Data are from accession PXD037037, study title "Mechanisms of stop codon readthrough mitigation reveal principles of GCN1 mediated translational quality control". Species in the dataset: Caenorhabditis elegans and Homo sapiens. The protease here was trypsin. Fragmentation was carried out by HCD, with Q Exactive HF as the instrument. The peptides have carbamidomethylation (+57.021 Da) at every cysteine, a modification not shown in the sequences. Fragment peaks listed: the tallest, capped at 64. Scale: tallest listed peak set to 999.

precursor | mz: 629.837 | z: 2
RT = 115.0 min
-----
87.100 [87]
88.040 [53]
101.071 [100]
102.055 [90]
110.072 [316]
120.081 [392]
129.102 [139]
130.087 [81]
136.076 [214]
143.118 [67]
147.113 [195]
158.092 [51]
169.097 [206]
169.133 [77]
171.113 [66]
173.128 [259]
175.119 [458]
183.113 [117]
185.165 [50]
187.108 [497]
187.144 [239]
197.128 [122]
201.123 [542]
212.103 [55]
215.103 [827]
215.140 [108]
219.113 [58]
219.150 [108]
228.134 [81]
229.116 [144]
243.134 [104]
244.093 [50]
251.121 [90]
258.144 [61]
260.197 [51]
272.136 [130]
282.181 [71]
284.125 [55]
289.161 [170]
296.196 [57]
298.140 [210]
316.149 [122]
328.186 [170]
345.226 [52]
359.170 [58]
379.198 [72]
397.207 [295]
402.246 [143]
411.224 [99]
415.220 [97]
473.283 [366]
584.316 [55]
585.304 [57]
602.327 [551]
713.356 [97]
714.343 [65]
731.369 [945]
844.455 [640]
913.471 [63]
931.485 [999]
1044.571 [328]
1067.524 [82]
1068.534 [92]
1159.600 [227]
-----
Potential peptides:
1. VDLSLEEALNR (0.99)
Modified residues: none; Formula: C53H91N15O20; Theoretical neutral mass: 1257.6565 Da; Bonds covered: 10 of 10; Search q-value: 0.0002; Order not shown by the fragments: none
Fragment matches:
88.040	immonium D
102.055	immonium E
158.092	y1-NH3
173.128	internal-LS-CO
175.119	y1
183.113	internal-LS-H2O
187.108	a2
201.123	internal-LS
215.103	b2
215.140	internal-LE-CO
228.134	internal-LN
229.116	internal-DL
243.134	internal-LE
272.136	y2-NH3
289.161	y2
298.140	internal-DLS-H2O
316.149	internal-DLS
328.186	b3
397.207	b4-H2O
402.246	y3
415.220	b4
473.283	y4
584.316	y5-H2O
585.304	y5-NH3
602.327	y5
713.356	y6-H2O
714.343	y6-NH3
731.369	y6
844.455	y7
913.471	y8-H2O
931.485	y8
1044.571	y9
1067.524	b10-NH3
1068.534	b10-NH3 iso1
1159.600	y10